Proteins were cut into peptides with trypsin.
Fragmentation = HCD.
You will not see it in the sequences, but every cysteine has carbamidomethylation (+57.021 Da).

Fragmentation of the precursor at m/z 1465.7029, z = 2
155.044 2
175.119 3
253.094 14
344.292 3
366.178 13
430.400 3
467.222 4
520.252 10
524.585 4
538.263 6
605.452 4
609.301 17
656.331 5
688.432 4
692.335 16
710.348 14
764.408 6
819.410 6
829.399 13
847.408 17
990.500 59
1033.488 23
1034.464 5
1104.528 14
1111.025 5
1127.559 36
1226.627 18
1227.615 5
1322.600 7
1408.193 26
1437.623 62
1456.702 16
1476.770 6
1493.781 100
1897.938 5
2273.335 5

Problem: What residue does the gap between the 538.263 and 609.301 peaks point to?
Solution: The spacing comes out at 71.038. That corresponds to alanine (A), residue mass 71.037.

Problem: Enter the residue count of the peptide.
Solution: It contains 27 residues.

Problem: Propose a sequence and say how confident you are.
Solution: DHLTAATHWASMDPAVVHPELNGAAYR
Chance of being right: 99%

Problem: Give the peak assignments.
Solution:
- 175.119: y(1)
- 253.094: b(2)
- 366.178: b(3)
- 467.222: b(4)
- 520.252: b(5)-H2O
- 538.263: b(5)
- 609.301: b(6)
- 692.335: b(7)-H2O
- 710.348: b(7)
- 764.408: y(7)
- 819.410: a(8)
- 829.399: b(8)-H2O
- 847.408: b(8)
- 990.500: y(9)
- 1033.488: b(9)
- 1104.528: b(10)
- 1111.025: y(20)++
- 1127.559: y(10)
- 1226.627: y(11)
- 1322.600: b(12)
- 1408.193: y(26)++
- 1437.623: b(13)
- 1456.702: p-H2O++
- 1476.770: y(14)-NH3
- 1493.781: y(14)
- 1897.938: y(18)

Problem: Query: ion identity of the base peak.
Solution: The peak at m/z 1493.781 comes from y(14), that is, the last 14 residues (PAVVHPELNGAAYR), charge 1+.

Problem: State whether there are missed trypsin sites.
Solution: Zero missed sites.